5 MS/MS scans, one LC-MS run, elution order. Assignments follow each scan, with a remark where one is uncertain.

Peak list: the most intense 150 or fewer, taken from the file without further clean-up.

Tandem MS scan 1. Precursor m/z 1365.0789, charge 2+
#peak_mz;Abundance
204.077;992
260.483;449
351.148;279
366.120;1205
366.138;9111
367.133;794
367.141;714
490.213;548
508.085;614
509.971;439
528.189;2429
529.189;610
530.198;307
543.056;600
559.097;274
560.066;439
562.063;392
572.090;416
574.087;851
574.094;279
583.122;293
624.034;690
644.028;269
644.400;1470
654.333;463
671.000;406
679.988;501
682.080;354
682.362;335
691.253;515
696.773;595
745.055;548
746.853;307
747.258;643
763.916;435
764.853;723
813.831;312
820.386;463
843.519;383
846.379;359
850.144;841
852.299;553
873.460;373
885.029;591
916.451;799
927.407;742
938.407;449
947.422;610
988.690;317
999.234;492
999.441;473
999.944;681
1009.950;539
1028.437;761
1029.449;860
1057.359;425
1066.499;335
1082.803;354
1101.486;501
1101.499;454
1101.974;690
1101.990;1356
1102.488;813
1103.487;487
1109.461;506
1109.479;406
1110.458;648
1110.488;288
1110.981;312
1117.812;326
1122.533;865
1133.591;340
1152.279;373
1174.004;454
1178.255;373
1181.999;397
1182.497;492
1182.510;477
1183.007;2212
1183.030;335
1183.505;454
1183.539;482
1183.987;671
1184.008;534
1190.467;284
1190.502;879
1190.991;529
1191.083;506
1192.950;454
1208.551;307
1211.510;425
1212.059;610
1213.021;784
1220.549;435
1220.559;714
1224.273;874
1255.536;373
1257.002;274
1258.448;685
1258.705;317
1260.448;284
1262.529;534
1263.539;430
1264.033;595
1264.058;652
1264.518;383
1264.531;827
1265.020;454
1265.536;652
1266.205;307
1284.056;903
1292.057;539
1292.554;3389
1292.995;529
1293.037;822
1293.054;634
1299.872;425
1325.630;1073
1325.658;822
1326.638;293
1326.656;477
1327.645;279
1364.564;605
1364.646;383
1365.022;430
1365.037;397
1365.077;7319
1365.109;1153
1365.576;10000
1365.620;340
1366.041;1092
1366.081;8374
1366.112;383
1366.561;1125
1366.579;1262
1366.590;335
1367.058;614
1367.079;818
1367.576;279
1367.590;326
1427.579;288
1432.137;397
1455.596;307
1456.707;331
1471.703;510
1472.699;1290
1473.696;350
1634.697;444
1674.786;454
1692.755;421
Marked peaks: none
Hits: none found
Measured neutral mass: 2728.143 Da

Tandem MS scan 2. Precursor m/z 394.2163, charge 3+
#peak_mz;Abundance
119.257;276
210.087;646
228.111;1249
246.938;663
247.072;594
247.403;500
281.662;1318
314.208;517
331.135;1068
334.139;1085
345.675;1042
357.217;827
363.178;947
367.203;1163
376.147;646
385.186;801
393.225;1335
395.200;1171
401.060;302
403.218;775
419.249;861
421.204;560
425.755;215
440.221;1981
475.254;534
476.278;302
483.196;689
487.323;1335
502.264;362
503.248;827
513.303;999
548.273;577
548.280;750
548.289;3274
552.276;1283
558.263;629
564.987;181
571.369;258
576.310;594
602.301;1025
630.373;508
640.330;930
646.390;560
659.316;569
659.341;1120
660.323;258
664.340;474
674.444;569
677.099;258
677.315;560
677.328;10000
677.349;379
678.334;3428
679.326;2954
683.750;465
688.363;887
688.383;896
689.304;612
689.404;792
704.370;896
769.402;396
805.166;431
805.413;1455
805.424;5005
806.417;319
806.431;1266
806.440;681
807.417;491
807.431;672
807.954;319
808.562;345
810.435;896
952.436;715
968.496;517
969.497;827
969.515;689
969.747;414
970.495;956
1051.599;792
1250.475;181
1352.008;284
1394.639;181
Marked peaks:
y3 +MLR: 419.25
y4 +E: 548.29
y5 +E: 677.33
y6 +K: 805.42
y6^2+: 403.22
y7 +Y: 968.50
y5-H2O: 659.32
y5-H2O 13C: 660.32
y5 13C: 678.33
y6 13C: 806.43
y6 13C2: 807.43
Hits:
1) IVYKEEMLR [very likely]
Mods: none
Elemental formula: C53H89N13O15S
Measured neutral mass: 1179.627 Da

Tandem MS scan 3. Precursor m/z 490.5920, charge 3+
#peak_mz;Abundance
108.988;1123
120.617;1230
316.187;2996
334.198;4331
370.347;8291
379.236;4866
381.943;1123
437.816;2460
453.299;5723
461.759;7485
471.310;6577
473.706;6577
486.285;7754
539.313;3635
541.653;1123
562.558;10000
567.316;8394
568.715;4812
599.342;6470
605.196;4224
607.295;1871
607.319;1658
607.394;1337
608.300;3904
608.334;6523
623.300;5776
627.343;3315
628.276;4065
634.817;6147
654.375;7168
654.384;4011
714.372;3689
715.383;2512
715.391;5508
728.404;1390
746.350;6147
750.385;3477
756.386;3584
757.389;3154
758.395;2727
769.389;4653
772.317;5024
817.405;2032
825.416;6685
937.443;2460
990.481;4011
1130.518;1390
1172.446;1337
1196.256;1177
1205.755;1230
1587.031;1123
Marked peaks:
y5: 567.32
y6 +F: 714.37
b5: 627.34
b6 +E: 756.39
b8 +FS: 990.48
y7-H2O: 825.42
b6 13C: 757.39
b6 13C2: 758.40
Hits:
1) ERIVEEFSYLGK [toss-up]
Measured neutral mass: 1468.754 Da

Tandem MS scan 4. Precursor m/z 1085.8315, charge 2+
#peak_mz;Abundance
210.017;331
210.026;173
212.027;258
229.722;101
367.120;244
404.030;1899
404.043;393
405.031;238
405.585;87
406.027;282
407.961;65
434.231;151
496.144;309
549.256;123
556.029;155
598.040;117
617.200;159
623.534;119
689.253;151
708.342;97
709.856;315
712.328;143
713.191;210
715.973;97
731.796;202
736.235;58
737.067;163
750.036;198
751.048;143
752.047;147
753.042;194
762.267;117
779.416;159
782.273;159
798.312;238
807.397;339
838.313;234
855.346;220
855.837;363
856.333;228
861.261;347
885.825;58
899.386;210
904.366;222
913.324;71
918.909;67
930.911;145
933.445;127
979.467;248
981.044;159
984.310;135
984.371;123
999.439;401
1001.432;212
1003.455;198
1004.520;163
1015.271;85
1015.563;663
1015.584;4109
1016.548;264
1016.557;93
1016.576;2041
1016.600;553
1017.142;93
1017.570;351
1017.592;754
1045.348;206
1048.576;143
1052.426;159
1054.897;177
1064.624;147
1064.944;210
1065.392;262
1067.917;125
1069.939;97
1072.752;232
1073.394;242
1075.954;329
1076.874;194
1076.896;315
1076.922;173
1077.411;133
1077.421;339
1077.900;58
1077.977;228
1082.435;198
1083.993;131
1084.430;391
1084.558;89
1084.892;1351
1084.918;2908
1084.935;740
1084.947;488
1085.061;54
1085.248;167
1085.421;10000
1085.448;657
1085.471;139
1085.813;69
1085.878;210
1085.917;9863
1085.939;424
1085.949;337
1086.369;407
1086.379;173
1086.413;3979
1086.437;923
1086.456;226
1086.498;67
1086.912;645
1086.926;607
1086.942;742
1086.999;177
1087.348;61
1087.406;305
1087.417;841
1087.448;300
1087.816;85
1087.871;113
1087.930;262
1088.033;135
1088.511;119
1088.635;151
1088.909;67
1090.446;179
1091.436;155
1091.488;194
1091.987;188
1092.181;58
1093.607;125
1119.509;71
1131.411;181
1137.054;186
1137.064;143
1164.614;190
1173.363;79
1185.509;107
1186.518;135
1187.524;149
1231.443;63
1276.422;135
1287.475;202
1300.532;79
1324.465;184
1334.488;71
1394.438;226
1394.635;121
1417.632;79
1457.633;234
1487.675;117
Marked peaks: none
Hits: no reliable match
Measured neutral mass: 2169.648 Da

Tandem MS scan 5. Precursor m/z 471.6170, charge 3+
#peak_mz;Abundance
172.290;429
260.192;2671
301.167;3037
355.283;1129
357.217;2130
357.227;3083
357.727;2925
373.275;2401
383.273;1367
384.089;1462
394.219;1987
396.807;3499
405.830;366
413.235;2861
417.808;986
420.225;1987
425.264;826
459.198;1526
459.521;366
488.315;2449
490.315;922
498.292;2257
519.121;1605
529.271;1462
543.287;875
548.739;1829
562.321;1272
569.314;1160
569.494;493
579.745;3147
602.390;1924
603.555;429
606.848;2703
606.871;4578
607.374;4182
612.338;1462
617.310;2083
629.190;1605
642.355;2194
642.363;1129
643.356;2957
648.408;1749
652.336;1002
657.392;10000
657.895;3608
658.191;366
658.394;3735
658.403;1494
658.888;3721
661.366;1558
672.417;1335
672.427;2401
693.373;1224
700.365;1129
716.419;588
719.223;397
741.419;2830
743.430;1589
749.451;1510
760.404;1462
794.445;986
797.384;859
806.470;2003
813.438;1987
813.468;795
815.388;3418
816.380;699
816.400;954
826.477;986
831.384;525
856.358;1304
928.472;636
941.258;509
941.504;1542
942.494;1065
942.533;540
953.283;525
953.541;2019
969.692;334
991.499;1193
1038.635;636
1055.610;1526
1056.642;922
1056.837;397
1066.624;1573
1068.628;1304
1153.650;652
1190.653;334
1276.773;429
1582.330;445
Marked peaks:
y2 +IK: 260.19
y3 +I: 373.28
y4 +D: 488.32
y6 +AL: 672.43
y11^2+: 606.87
y12^2+ +T: 657.39
b6: 642.36
b7 +V: 741.42
b11: 1153.65
b8-H2O: 794.45
internal-ALDI: 413.24
y11^2+ 13C: 607.37
y12^2+ 13C: 657.90
y12^2+ 13C2: 658.39
y12^2+ 13C2: 658.40
Hits:
1) VTLRGDVALDIIK [very likely]
Mods: none
Elemental formula: C63H113N17O19
Measured neutral mass: 1411.829 Da

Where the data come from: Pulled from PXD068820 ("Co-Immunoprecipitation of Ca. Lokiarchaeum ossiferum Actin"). organism=Candidatus Lokiarchaeum ossiferum. The study asks which proteins interact with the archaeal actin homologue (Lokiactin) in the Asgard archaeon Candidatus Lokiarchaeum ossiferum, as part of work on actin-dependent protrusion dynamics and crawling motility. Formaldehyde-crosslinked enrichment cultures were lysed, and Lokiactin complexes were immunoprecipitated with an anti-Lokiactin antibody, with IgG beads as the negative control, in replicate pull-downs. Conditions of this sample: material: formaldehyde-crosslinked cell lysate; treatment: anti-Lokiactin antibody pull-down; extract: immunoprecipitation, on-bead digest. Digestion enzyme: trypsin. The instrument was timsTOF HT.